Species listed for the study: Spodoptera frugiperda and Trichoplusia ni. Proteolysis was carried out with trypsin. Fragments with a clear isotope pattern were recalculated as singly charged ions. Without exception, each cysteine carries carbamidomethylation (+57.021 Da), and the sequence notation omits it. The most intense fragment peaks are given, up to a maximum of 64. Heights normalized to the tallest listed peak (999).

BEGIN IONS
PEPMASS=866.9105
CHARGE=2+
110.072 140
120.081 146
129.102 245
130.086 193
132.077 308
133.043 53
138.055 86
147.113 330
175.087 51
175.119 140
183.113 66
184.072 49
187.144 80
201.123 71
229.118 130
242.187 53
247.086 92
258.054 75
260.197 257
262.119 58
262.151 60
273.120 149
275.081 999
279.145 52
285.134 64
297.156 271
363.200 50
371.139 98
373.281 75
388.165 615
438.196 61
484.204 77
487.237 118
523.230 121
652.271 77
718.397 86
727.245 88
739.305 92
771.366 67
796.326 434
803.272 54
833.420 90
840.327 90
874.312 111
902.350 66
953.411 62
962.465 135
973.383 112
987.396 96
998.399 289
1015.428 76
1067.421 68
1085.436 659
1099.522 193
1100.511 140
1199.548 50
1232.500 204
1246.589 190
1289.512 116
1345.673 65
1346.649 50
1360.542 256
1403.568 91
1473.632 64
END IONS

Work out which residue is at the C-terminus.
K (lysine).

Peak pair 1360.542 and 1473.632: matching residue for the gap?
They sit 113.090 apart, and that matches leucine or isoleucine (L/I) (residue mass 113.084).

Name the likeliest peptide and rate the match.
NCIVFHEDCNALLK - secure, 99%

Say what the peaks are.
y1: 147.113
y2: 260.197
y3: 373.281
y6: 718.397
y7: 833.420
y8: 962.465
y9: 1099.522
y10: 1246.589
y11: 1345.673
b2: 275.081
b3: 388.165
b4: 487.237
b6: 771.366
b8: 1015.428
b10: 1289.512
b11: 1360.542
b12: 1473.632
y1-H2O: 129.102
y1-NH3: 130.086
y2-H2O: 242.187
b2-NH3: 258.054
b3-NH3: 371.139
b8-NH3: 998.399
a2: 247.086
internal FH: 285.134
immonium H: 110.072
immonium F: 120.081
immonium C(cam): 133.043

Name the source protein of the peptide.
DNA (cytosine-5)-methyltransferase (LOC118268867, A0A9R0DYY3, Spodoptera frugiperda), residues 1026 to 1039 (shared; other genes: 1).